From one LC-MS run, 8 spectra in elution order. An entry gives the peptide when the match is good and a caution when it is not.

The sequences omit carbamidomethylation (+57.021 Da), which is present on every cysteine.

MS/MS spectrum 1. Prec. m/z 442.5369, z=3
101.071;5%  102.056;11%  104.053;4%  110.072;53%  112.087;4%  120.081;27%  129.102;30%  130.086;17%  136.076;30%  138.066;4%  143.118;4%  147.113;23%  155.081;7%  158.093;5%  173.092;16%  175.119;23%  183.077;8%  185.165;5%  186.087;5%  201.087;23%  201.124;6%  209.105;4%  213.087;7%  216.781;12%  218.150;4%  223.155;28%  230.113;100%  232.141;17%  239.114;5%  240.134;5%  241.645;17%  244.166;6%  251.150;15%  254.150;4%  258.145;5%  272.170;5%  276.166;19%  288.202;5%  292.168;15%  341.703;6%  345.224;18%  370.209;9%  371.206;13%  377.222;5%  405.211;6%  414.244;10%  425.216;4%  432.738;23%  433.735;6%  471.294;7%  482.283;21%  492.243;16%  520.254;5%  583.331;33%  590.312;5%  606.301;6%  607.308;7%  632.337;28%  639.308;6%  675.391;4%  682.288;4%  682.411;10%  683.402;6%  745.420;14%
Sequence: EKGQEDFSETR
Match probability: 90%
Matched intensity: 16% | Observed mass: 1324.589 Da | Stretches of unproven order: E1-K2, G3-D6
Ion assignments: 101.071 is immonium Q, 102.056 is a1, 112.087 is immonium R-NH3, 120.081 is immonium F, 158.093 is y1-NH3, 175.119 is y1, 240.134 is b2-H2O, 258.145 is b2, 276.166 is y2, 405.211 is y3, 425.216 is b4-H2O, 492.243 is y4, 639.308 is y5

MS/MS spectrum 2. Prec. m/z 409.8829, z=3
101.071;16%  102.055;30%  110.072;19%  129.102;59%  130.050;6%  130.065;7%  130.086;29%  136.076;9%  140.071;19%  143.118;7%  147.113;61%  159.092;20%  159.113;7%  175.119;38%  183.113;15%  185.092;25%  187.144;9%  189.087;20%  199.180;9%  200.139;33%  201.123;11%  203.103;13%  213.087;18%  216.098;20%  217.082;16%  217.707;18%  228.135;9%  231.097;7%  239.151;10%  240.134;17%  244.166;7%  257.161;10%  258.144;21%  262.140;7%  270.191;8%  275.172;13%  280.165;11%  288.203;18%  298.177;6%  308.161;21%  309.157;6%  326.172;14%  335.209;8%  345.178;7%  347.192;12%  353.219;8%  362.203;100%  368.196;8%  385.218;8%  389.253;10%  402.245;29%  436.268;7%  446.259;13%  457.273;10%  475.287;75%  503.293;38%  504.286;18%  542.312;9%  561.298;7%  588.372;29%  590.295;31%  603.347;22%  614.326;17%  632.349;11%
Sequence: [Gln->pyro-Glu]-QKLQDETNLR
Match probability: 99%
Matched intensity: 21% | Observed mass: 1226.627 Da | Stretches of unproven order: Q1-K2, Q4-E6
Ion assignments: 101.071 is immonium Q, 102.055 is immonium E, 175.119 is y1, 240.134 is b2, 270.191 is y2-H2O, 288.203 is y2, 308.161 is y5-NH3 2+, 335.209 is b3-H2O, 353.219 is b3, 385.218 is y3-NH3, 402.245 is y3, 503.293 is y4, 614.326 is y5-H2O

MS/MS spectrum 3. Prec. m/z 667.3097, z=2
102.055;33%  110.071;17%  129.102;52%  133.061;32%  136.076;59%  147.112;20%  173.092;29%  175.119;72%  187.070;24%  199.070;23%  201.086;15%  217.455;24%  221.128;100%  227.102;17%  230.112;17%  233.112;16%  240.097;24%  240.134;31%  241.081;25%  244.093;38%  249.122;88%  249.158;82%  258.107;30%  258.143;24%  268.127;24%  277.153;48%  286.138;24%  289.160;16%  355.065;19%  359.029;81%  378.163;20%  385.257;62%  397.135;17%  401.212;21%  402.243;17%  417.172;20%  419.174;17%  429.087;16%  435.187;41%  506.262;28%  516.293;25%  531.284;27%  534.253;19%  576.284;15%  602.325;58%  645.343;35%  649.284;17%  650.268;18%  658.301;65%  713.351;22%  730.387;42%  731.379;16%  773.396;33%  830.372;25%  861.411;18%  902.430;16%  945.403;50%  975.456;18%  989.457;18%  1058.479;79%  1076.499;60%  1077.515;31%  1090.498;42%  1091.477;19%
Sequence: QESSEQEMPIR
Match probability: 99%
Matched intensity: 28% | Observed mass: 1332.605 Da | Stretches of unproven order: Q1-E2, P9-I10
Ion assignments: 102.055 is immonium E, 175.119 is y1, 230.112 is a2, 240.097 is b2-H2O, 241.081 is b2-NH3, 258.107 is b2, 385.257 is y3, 516.293 is y4, 645.343 is y5, 658.301 is precursor-H2O 2+, 773.396 is y6, 902.430 is y7, 989.457 is y8, 1058.479 is y9-H2O, 1076.499 is y9
Probable second peptide in the scan: DQDNMQAELNR (2+), giving 244.093 is b2, 289.160 is y2, 402.243 is y3, 531.284 is y4, 602.325 is y5, 975.456 is y8

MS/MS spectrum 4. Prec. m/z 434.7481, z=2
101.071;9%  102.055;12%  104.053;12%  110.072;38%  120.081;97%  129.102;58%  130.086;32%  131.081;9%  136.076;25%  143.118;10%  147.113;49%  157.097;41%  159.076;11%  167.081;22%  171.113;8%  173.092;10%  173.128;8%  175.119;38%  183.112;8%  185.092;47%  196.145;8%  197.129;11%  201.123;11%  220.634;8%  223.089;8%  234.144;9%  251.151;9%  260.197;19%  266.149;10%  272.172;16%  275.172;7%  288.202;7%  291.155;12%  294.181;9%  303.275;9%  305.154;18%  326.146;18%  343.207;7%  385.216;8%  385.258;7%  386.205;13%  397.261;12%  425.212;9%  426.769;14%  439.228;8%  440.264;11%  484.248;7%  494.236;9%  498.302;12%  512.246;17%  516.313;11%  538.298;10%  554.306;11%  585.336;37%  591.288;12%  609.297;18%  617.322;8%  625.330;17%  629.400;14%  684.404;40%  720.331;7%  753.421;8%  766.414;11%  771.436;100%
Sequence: EDKVHLK
Match probability: 55%
Observed mass: 867.482 Da
Ion assignments: 102.055 is a1, 110.072 is immonium H, 129.102 is y1-H2O, 130.086 is y1-NH3, 147.113 is y1, 260.197 is y2, 305.154 is b5 2+, 397.261 is y3, 591.288 is b5-H2O, 609.297 is b5

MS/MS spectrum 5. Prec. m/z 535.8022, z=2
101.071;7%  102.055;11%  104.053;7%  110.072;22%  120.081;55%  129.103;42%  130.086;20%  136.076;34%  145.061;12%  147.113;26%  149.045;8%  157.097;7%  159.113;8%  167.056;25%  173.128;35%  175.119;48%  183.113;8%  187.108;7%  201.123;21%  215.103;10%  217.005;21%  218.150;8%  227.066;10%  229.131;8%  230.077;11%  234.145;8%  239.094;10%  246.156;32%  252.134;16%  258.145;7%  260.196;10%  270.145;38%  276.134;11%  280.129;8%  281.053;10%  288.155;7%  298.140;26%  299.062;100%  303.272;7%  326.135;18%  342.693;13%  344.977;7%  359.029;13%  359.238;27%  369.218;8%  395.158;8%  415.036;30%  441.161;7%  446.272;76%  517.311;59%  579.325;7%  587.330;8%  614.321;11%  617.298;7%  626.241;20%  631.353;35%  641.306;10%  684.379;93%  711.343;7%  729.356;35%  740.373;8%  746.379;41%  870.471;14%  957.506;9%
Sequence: ISSVPAINNR
Match probability: 99%
Matched intensity: 22% | Observed mass: 1069.590 Da | Stretches of unproven order: A6-N9
Ion assignments: 173.128 is a2, 175.119 is y1, 183.113 is b2-H2O, 201.123 is b2, 270.145 is b3-H2O, 288.155 is b3, 342.693 is y6 2+, 587.330 is y5, 684.379 is y6, 870.471 is y8, 957.506 is y9

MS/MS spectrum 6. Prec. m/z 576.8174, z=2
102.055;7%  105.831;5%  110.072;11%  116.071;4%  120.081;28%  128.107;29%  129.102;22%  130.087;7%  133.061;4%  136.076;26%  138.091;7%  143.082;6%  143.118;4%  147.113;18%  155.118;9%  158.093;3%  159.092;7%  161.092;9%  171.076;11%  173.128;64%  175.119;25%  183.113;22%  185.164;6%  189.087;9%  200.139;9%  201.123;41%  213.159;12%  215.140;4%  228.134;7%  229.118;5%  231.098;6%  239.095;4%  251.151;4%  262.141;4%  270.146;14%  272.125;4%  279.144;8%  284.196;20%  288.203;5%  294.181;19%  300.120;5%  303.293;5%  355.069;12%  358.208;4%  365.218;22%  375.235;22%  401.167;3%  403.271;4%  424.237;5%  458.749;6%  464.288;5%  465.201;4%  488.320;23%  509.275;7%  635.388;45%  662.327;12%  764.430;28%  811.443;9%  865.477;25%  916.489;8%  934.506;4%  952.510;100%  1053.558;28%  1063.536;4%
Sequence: VTSTEFISLR
Match probability: 99%
Matched intensity: 59% | Observed mass: 1151.620 Da | Stretches of unproven order: none
Ion assignments: 102.055 is immonium E, 120.081 is immonium F, 158.093 is y1-NH3, 161.092 is TS-CO internal, 171.076 is TS-H2O internal, 173.128 is a2, 175.119 is y1, 183.113 is b2-H2O, 189.087 is TS internal, 201.123 is b2, 231.098 is TE internal, 270.146 is b3-H2O, 288.203 is y2, 358.208 is y3-NH3, 375.235 is y3, 424.237 is y7-H2O 2+, 465.201 is STEF internal, 488.320 is y4, 635.388 is y5, 764.430 is y6, 865.477 is y7, 934.506 is y8-H2O, 952.510 is y8, 1053.558 is y9

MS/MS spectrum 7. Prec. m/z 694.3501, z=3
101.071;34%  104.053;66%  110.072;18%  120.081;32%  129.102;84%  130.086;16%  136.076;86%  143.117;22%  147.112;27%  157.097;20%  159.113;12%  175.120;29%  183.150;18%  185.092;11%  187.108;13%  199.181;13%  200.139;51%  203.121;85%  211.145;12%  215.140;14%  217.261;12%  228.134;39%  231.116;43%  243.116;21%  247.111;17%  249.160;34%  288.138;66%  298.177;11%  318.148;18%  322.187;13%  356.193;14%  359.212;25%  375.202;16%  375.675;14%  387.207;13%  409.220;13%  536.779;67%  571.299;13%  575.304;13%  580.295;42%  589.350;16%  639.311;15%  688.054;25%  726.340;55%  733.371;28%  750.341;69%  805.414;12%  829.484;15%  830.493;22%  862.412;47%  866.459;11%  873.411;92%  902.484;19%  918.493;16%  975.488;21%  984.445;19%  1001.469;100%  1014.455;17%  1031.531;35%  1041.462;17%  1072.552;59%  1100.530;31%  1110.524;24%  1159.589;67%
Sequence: GAGQTVTIIAQYQPEDYAR
Match probability: 60%
Observed mass: 2080.028 Da
Ion assignments: 101.071 is a2, 136.076 is immonium Y, 175.120 is y1, 375.675 is y6 2+, 409.220 is y3, 750.341 is y6, 1041.462 is y8

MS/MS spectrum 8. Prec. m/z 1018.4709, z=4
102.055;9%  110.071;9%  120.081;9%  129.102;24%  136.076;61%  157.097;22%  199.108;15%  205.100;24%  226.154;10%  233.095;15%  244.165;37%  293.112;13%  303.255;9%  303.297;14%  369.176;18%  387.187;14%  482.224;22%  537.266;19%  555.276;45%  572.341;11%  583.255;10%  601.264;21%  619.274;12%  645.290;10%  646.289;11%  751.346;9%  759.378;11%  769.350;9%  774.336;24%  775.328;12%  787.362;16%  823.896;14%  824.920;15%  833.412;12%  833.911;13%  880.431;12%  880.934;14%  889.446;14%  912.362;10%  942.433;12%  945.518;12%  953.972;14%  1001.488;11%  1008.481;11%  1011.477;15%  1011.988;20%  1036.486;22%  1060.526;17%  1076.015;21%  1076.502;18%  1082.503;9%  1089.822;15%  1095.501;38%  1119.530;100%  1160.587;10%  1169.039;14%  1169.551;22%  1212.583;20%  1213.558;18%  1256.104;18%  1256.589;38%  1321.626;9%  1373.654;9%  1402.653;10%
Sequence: TMPTSTPAPPSAEYESSVSEDFLSSVDEENKADEAKPK
Match probability: 90%
Matched intensity: 60% | Observed mass: 4069.854 Da | Stretches of unproven order: T1-M2, P3-T6, P7-A8, P9-E15, S24-V26, D27-D33, E34-K36, P37-K38
Ion assignments: 102.055 is immonium E, 120.081 is immonium F, 129.102 is y1-H2O, 136.076 is immonium Y, 199.108 is PT internal, 205.100 is a2, 226.154 is y2-H2O, 233.095 is b2, 244.165 is y2, 293.112 is EY internal, 387.187 is PTST internal, 482.224 is PPSAE internal, 555.276 is PTSTPA internal, 572.341 is y5, 601.264 is b6-H2O, 619.274 is b6, 645.290 is PPSAEY internal, 769.350 is b8-H2O, 787.362 is b8, 823.896 is y15 2+, 880.431 is y16 2+, 880.934 is y16 2+ iso1, 953.972 is y17 2+, 1011.477 is y18 2+, 1076.015 is y19 2+, 1095.501 is y30 3+, 1119.530 is y20 2+, 1169.039 is y21 2+, 1169.551 is y21 2+ iso1, 1212.583 is y22 2+, 1256.104 is y23 2+, 1373.654 is y12

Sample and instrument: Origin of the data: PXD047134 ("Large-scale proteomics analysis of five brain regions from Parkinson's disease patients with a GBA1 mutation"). The sample material stems from Homo sapiens. The proteins underwent trypsin digestion. Acquisition: HCD on Q Exactive HF.